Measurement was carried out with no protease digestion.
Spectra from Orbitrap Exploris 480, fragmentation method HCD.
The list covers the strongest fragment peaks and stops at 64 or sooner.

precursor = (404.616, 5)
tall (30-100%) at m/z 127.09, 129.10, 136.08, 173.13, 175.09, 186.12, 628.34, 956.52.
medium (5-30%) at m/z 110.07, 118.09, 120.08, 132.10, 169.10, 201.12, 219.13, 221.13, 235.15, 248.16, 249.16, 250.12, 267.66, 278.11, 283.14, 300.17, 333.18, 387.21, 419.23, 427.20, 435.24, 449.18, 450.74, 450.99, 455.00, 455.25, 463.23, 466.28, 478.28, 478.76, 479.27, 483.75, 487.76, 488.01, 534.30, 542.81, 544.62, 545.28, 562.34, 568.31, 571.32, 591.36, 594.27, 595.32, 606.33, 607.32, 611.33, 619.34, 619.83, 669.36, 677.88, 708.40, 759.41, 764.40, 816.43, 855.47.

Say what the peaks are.
466.28 → y(3) +KRY
595.32 → y(4) +E
708.40 → y(5) +L
855.47 → y(6) +F
956.52 → y(7) +T
478.76 → y(7)^2
542.81 → y(8)^2 +K
571.32 → y(9)^2 +G
628.34 → y(10)^2 +N
419.23 → y(10)^3
677.88 → y(11)^2 +V
759.41 → y(12)^2 +Y
816.43 → y(13)^2 +N
544.62 → y(13)^3
606.33 → y(15)^3 +GK
534.30 → y(8)-17^2
619.34 → y(10)-18^2
619.83 → y(10)-17^2
669.36 → y(11)-17^2
175.09 → a(2)
186.12 → int GK
250.12 → int NY-28
278.11 → int NY
300.17 → int GKN
463.23 → int GKNY
120.08 → immonium F
136.08 → immonium Y
479.27 → y(7)^2 iso1

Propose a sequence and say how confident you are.
AMGKNYVNGKTFLEKRY - 99%

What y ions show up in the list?
y3, y4, y5, y6, y7, y8, y9, y10, y11, y12, y13 and y15.

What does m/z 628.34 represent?
The annotation at m/z 628.34 is y(10)^2, which stands for the last 10 residues (NGKTFLEKRY), charge 2+.

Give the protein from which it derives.
Proteasome subunit alpha type-2 (PSMA2, P25787, Homo sapiens), residues 162 to 178.